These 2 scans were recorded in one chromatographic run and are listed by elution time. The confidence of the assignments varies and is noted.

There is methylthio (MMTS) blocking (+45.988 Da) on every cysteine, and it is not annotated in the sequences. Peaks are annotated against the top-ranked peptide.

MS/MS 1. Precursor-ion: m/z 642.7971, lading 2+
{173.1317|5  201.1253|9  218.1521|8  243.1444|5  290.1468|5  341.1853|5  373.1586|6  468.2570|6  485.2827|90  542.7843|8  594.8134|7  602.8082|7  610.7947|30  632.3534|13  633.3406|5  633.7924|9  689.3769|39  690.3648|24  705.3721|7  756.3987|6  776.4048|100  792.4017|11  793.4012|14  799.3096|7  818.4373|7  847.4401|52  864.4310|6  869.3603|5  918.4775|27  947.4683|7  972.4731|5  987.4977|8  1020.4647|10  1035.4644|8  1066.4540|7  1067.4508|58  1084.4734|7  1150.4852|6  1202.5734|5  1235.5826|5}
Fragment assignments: none
Top candidate: none found

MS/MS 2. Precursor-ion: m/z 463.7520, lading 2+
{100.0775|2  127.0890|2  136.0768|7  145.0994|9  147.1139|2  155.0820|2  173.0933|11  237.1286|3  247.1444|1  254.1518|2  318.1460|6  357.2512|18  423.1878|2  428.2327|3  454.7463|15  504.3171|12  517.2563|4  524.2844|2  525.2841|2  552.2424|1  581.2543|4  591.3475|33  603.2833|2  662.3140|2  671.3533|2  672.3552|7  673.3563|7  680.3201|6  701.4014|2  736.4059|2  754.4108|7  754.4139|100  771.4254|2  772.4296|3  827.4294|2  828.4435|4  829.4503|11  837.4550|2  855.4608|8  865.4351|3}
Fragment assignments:
147.1139,y1 +K
357.2512,y3 +PL
504.3171,y4 +F
591.3475,y5 +S
754.4139,y6 +Y
855.4608,y7 +T
428.2327,y7++
173.0933,b2 +AT
423.1878,b4 +YS
736.4059,y6-H2O
837.4550,y7-H2O
155.0820,b2-H2O
318.1460,b3-H2O
552.2424,b5-H2O
145.0994,a2
454.7463,precursor-H2O++
136.0768,imm Y
Top candidate: ATYSFPLK [highly likely, 95%]
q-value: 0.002
Protein: RRM domain-containing protein (Tb07.8P12.500, Q57U22)
Species: Trypanosoma brucei

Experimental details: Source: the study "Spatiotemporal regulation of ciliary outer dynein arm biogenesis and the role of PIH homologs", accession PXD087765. In terms of species, the sample is from Trypanosoma brucei. Sample conditions: genotype: PIH1D1 RNAi knockdown. The protease here was trypsin. MS instrument: TripleTOF 5600.